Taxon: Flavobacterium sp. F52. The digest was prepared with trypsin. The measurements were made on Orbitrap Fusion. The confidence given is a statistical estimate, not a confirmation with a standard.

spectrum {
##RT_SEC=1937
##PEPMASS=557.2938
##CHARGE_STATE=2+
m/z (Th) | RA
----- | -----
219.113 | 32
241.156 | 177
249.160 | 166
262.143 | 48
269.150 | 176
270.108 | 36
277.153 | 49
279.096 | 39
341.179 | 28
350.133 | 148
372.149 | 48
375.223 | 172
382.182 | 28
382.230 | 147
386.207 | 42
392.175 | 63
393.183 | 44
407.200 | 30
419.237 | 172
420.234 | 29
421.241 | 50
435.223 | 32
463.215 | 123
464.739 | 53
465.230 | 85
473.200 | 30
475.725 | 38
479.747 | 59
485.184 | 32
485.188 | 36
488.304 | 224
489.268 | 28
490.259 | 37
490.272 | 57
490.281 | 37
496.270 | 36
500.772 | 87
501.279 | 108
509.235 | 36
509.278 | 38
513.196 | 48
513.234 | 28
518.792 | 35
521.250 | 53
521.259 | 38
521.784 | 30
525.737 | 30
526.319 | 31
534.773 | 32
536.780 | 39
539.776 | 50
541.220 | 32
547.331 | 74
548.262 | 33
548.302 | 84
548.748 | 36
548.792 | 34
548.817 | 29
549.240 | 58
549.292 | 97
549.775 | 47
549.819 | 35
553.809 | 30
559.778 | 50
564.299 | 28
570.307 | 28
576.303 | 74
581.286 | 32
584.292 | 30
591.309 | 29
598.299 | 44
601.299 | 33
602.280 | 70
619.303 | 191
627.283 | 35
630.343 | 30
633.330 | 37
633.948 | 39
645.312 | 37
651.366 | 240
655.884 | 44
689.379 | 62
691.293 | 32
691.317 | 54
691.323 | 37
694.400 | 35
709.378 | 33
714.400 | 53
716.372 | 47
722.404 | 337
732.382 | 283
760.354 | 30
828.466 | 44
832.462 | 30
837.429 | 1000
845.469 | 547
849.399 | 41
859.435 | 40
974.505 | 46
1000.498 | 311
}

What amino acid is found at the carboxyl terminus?
The residue is lysine (K).

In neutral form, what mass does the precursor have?
1112.573 Da, obtained as 2 × (m/z − 1.00728).

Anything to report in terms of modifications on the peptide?
No, none.

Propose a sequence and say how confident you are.
1. LYDAYLLDK [0.99]

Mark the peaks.
y7 at 837.429; y6 at 722.404; y8 at 1000.498; y5 at 651.366; y4 at 488.304; y3 at 375.223; a2 at 249.160; internal YDA at 350.133; b4 at 463.215; b3 at 392.175; b2 at 277.153; internal YDAY at 513.196; a4 at 435.223

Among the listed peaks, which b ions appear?
b2, b3 and b4.

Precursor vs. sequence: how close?
Theoretical m/z = 557.2950, thus error = -2.1 ppm.